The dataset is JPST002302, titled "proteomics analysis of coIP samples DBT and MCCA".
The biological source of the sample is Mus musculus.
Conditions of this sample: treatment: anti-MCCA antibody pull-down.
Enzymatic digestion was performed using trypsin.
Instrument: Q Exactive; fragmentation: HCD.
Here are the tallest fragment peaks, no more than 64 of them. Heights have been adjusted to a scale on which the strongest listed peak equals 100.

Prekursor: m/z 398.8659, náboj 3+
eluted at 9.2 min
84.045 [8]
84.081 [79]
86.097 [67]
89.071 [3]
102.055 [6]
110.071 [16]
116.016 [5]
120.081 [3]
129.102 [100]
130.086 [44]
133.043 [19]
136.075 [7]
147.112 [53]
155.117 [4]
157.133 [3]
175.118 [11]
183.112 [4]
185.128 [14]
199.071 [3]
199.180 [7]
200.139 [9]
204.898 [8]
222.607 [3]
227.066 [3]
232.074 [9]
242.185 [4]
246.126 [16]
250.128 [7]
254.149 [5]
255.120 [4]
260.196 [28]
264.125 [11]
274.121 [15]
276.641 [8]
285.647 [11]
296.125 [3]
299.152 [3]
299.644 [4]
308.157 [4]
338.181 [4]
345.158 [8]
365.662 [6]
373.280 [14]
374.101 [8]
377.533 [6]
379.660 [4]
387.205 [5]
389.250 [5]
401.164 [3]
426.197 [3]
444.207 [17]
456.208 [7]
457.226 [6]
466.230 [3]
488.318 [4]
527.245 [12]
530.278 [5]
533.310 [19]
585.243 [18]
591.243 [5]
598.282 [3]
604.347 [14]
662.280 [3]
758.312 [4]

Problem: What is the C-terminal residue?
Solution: Residue: lysine (K).

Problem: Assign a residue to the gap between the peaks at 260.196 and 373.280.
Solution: Spacing 113.084 -> leucine or isoleucine (L/I), residue mass 113.084.

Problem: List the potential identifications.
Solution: AKQ(deam)DM(ox)AC(cam)LLK
Confidence in the match: very high
Other contenders: none

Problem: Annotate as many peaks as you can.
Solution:
147.11,y1 +K
260.20,y2 +L
373.28,y3 +L
533.31,y4 +C(cam)
604.35,y5 +A
200.14,b2 +AK
444.21,b4 +Q(deam)D
222.61,b4(2+)
591.24,b5 +M(ox)
296.13,b5(2+)
662.28,b6 +A
129.10,y1-H2O
130.09,y1-NH3
242.19,y2-H2O
183.11,b2-NH3
426.20,b4-H2O
527.25,b5-CH4SO
598.28,b6-CH4SO
758.31,b7-CH4SO
377.53,precursor-CH4SO(3+)
345.16,internal AC(cam)L
387.21,internal C(cam)LL
84.08,imm K-NH3
86.10,imm L/I
133.04,imm C(cam)

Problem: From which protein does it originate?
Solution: Keratin, type II cuticular Hb1 (Krt81, Q9ERE2), residues 378 to 387 (not unique: other genes encoding it, 5).

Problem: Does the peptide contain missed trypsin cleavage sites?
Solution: The enzyme failed to cut after K2, giving a count of 1.

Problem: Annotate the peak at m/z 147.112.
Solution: m/z 147.112 is assigned as y1, that is, the last residue (K), charge 1+.

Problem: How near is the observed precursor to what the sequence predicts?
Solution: The computed m/z is 398.8668; the error is therefore -2.1 ppm.